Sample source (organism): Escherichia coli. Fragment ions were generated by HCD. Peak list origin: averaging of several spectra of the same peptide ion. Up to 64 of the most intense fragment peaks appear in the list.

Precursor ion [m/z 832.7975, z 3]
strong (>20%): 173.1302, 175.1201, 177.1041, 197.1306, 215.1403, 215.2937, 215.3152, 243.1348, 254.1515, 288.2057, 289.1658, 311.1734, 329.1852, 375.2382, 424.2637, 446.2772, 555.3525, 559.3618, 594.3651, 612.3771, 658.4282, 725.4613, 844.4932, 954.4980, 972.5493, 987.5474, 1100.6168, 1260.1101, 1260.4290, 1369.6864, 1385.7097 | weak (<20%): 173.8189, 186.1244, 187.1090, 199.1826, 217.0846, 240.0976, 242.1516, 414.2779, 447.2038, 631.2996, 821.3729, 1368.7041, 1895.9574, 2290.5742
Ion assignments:
m/z 175.1201: y1
m/z 288.2057: y2
m/z 375.2382: y3
m/z 446.2772: y4
m/z 559.3618: y5
m/z 658.4282: y6
m/z 844.4932: y7
m/z 972.5493: y8
m/z 1100.6168: y9
m/z 1385.7097: y12
m/z 555.3525: b6
m/z 612.3771: b7
m/z 725.4613: b8
m/z 1368.7041: y12-NH3
m/z 424.2637: b5-H2O
m/z 594.3651: b7-H2O
m/z 187.1090: int. VS
m/z 197.1306: int. IT-H2O
m/z 215.1403: int. IT
m/z 329.1852: int. TGLG
m/z 1369.6864: y12-NH3 isotope
Top hit: AVITGLGIVSSIGNNQQE[+57.0215]VLASLR (99%)
PTMs: carbamidomethylation on E18
Share of listed intensity explained: 64%